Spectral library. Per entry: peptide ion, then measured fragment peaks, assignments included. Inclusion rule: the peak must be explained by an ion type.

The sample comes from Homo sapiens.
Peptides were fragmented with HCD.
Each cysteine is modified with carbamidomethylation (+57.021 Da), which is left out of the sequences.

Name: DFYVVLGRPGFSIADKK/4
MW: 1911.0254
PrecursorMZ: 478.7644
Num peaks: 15
120.08 77 F immonium
129.10 46 y(1)-H2O
136.08 61 Y immonium
147.11 10 y(1)
171.15 17 internal-VV-CO
199.14 9 internal-VV
235.11 100 a(2)
235.14 48 internal-YV-CO
263.10 20 b(2)
263.14 25 internal-YV
275.21 20 y(2)
588.33 30 y(11) 2+
644.87 59 y(12) 2+
694.41 68 y(13) 2+
743.94 9 y(14) 2+
Confidence in the match: 0.99